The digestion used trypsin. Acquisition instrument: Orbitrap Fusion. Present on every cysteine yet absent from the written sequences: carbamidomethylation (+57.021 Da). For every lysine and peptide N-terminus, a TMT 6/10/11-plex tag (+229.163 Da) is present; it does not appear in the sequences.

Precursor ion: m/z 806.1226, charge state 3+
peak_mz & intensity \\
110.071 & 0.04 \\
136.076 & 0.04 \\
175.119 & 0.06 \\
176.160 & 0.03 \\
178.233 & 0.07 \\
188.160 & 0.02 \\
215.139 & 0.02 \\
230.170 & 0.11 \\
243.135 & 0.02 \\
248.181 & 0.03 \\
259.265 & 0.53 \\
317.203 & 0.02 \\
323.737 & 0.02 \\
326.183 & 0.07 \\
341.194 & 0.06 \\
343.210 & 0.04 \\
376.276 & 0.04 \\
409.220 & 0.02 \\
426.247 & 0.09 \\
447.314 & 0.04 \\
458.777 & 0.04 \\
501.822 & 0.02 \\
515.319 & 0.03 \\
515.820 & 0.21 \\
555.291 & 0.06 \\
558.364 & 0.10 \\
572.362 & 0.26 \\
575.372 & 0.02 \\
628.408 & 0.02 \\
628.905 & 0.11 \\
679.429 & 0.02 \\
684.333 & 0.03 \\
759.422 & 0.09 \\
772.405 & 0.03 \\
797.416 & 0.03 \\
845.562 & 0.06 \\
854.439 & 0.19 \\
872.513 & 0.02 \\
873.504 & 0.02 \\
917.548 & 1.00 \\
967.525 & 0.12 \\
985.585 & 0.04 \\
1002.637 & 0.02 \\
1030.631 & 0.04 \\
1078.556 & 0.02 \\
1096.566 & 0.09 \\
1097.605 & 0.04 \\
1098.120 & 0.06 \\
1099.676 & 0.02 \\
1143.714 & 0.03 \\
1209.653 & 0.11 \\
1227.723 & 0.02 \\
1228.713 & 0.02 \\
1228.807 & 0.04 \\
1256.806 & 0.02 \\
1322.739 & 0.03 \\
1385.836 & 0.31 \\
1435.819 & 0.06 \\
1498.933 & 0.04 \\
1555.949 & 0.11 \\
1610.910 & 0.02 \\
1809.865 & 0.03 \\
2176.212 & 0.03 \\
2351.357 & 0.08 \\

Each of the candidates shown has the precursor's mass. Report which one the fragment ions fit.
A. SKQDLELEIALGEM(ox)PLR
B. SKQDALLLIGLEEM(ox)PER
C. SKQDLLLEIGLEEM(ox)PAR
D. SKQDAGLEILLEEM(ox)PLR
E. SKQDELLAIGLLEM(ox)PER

Candidate C. Count the b and y ions that match: 5 for A, 3 for B, 13 for C, 3 for D and 3 for E.

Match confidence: secure
Explained peaks:
  917.55 b4
  1385.84 b8
  572.36 b6++
  515.82 b5++
  854.44 y8-CH4SO
  967.53 y9-CH4SO
  1555.95 b10
  230.17 intact tag
  628.91 b7++
  1209.65 y11-CH4SO
  1096.57 y10-CH4SO
  426.25 y4-CH4SO
  326.18 y3-NH3
  1435.82 y13-CH4SO
  175.12 y1
  555.29 y5-CH4SO
  343.21 y3
  1498.93 b9
  1030.63 b5
  1228.81 a7
  1143.71 b6
  797.42 y7-CH4SO
  684.33 y6-CH4SO
  1322.74 y12-CH4SO
  1256.81 b7
  1002.64 a5
  215.14 internal-LE-CO
  243.14 internal-LE
  317.20 b1